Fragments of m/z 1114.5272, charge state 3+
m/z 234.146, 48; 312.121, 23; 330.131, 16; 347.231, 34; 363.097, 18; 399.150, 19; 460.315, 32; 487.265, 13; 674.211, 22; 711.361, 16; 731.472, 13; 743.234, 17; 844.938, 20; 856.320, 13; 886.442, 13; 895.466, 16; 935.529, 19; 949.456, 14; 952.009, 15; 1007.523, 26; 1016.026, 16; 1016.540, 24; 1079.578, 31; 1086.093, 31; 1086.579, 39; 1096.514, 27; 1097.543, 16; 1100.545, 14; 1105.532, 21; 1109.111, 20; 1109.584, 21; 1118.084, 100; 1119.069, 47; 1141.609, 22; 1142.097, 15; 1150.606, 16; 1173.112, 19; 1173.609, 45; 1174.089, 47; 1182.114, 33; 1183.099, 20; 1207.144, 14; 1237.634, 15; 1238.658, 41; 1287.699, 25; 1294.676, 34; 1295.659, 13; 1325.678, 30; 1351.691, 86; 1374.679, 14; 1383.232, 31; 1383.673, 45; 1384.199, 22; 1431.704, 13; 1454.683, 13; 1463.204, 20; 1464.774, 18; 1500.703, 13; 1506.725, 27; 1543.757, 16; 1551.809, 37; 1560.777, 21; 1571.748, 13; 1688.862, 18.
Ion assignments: y2 +SK at 234.15, y3 +I at 347.23, y4 +L at 460.32, y7 +GTL at 731.47, y9 +GM(+15.99) at 935.53, y11 +GS at 1079.58, y13 +GT at 1237.63, y14 +G at 1294.68, y15 +G at 1351.69, y16 +L at 1464.77, y17 +S at 1551.81, y18 +H at 1688.86, y18^2+ at 844.94, y19^2+ +T at 895.47, y20^2+ +L at 952.01, y21^2+ +Q at 1016.03, y23^2+ +GF at 1118.08, y24^2+ +Q at 1182.11, y25^2+ +L at 1238.66, y26^2+ +C(+71.04) at 1325.68, y28^2+ +C(+57.02)D at 1463.20, y29^2+ +S at 1506.73, b3 +EAE at 330.13, y15-64 at 1287.70, y21-17^2+ at 1007.52, y23-17^2+ at 1109.58, y24-18^2+ at 1173.11, y24-17^2+ at 1173.61, y27-17^2+ at 1374.68, y28-17^2+ at 1454.68, b3-18 at 312.12, b4-18 at 399.15, b6-18 at 674.21, internal SC(+57.02)D at 363.10
Candidate peptides:
* EAESC(+57.02)DC(+71.04)LQGFQLTHSLGGGTGSGM(+15.99)GTLLISK | 0.45
* EAESC(+57.02)DC(+71.04)LQGFQLTHSLGGGTGSGM(+15.99)GTLLLSK | 0.45
The I/L forms fit the peaks equally well.

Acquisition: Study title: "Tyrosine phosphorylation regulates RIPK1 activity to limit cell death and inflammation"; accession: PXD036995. Organism of origin: Homo sapiens. Anti-Flag immunoprecipitation of overexpressed Flag-RIPK1 from HEK293T cells, SDS-PAGE, gel band excision, reduction/alkylation, in-gel trypsin digestion; nanoLC (EASY-nLC 1000, C18, 60 min) on Orbitrap Fusion, data-dependent acquisition. The proteins were cleaved with trypsin. Acquisition: HCD on Orbitrap Fusion.